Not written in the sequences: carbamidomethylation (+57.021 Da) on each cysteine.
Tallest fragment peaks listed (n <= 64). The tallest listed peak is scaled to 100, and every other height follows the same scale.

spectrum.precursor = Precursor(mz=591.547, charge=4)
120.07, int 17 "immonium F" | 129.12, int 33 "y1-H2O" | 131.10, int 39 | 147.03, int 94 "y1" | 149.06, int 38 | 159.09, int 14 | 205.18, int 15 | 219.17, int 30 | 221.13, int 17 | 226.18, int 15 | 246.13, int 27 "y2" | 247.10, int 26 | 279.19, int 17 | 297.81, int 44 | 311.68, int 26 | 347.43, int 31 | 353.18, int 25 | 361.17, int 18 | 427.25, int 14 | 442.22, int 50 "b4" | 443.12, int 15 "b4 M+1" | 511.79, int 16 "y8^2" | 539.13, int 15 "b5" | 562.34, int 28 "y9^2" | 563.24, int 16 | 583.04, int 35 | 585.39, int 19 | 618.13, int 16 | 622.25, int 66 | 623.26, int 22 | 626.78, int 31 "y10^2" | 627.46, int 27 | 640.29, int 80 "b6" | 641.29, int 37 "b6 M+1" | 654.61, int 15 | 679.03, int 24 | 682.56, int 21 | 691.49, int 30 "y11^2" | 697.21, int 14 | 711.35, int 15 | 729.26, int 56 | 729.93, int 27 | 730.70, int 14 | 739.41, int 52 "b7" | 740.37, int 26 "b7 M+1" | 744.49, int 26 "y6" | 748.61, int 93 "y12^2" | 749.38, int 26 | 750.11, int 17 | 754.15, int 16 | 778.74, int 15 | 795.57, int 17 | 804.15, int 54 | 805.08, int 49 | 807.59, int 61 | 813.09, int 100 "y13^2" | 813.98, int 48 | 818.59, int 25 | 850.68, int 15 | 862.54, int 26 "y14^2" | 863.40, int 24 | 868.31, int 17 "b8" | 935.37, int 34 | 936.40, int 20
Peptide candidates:
- ARVDPTVENEETFMNRVEVK (0.99)
Mods: none | Elemental formula: C100H163N29O35S | Stretches of unproven order: A1-D4, F13-M14, N15-E18

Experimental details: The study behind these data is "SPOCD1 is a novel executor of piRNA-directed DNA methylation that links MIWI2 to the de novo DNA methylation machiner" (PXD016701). The material is from Mus musculus. Sample conditions: material: foetal testis; time: embryonic day 16.5; genotype: Spocd1 HA-tagged (Spocd1HA/+); treatment: benzonase; extract: anti-HA immunoprecipitation. The peptides come from proteins digested with trypsin. MS instrument: Orbitrap Fusion Lumos | fragmentation: HCD. MS2 resolution: low (0.5 m/z tolerance).